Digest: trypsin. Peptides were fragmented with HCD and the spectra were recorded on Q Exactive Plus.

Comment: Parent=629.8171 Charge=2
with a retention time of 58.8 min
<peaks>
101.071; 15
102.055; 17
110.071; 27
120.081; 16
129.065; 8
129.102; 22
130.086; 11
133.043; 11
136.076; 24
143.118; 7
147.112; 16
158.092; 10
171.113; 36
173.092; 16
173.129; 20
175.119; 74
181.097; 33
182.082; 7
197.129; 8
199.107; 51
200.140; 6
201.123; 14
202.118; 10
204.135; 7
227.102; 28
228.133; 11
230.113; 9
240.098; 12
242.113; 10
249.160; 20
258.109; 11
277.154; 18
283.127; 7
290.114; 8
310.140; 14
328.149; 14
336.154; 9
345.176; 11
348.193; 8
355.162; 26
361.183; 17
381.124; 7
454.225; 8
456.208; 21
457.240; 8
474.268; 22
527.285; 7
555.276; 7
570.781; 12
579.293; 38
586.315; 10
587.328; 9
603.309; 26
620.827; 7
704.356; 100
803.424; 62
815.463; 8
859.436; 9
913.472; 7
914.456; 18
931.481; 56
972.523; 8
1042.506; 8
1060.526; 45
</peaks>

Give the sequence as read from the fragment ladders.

In neutral form, the 2+ precursor at m/z 629.8171 has a mass of 1257.620 Da.

y series from the C-terminal end, starting value H2O + H+ (19.018):
y1 175.119: +156.101 = R
y ion 361.183: +186.064 = a gap (could be W, or A + D, or E + G, in either order)
y ion 474.268: +113.085 = L/I
y ion 603.309: +129.041 = E
y ion 704.356: +101.047 = T
y ion 803.424: +99.068 = V
y ion 931.481: +128.057 = Q
y ion 1060.526: +129.045 = E
Whole peptide (MH+) minus the last y ion: 198.10 = a gap (could be P + T, in either order)

b ions, from the N-terminus, starting at a proton (1.007):
b2 199.107: +198.100 = a gap (could be P + T, in either order)
b3 328.149: +129.042 = E
b4 456.208: +128.059 = Q
b5 555.276: +99.068 = V

Combined: [gap 198.100]EQVTEL[gap 186.064]R. These steps give only the mass of each gap. L = Leu or Ile.

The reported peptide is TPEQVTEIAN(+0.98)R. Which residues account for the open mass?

198.100 Da is TP, whose residues add up to 198.100.
186.064 Da is AN(+0.98), whose residues add up to 186.064.
The whole peptide comes to 1257.620 Da, against 1257.620 measured.

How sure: 98%
Peak annotations: 101.07 -> Q immonium; 102.06 -> E immonium; 158.09 -> y1-NH3; 171.11 -> a2; 173.13 -> internal VT-CO; 175.12 -> y1; 181.10 -> b2-H2O; 199.11 -> b2; 200.14 -> internal QV-CO; 201.12 -> internal VT; 227.10 -> internal PE; 228.13 -> internal QV; 230.11 -> internal EQ-CO; 240.10 -> internal EQ-H2O; 258.11 -> internal EQ; 310.14 -> b3-H2O; 328.15 -> b3; 355.16 -> internal PEQ; 361.18 -> y3; 454.23 -> internal PEQV; 456.21 -> b4; 457.24 -> y4-NH3; 474.27 -> y4; 527.29 -> a5; 555.28 -> b5; 570.78 -> y10-NH3^2; 579.29 -> y10^2; 603.31 -> y5; 704.36 -> y6; 803.42 -> y7; 913.47 -> y8-H2O; 914.46 -> y8-NH3; 931.48 -> y8; 1042.51 -> y9-H2O; 1060.53 -> y9